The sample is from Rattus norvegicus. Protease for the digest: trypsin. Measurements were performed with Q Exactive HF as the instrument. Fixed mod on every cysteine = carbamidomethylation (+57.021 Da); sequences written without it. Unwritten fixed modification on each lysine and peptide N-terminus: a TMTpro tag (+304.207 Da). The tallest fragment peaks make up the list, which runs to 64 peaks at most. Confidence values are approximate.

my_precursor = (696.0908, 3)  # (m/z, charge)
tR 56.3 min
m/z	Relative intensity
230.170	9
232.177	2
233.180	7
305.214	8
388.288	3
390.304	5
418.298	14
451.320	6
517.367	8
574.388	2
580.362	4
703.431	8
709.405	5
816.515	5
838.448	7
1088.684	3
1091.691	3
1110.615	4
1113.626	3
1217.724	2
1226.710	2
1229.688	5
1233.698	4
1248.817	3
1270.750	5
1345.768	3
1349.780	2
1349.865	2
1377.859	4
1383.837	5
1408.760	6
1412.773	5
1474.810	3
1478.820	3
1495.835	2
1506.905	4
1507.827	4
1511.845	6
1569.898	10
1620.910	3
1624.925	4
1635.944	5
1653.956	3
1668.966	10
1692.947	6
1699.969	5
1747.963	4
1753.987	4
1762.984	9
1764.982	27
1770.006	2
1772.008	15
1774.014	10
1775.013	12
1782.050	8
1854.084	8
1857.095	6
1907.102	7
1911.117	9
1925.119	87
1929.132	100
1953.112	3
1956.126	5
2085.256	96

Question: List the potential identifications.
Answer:
  LVGEIKEEEK, 0.99

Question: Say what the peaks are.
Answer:
- tag ion, 305.214
- a1, 390.304
- b1, 418.298
- y1, 451.320
- b2, 517.367
- b3, 574.388
- y2, 580.362
- b4, 703.431
- y3, 709.405
- b5, 816.515
- y4, 838.448
- b6, 1248.817
- y5, 1270.750
- a7, 1349.865
- b7, 1377.859
- y6, 1383.837
- b8, 1506.905
- y8, 1569.898
- b9, 1635.944
- y9, 1668.966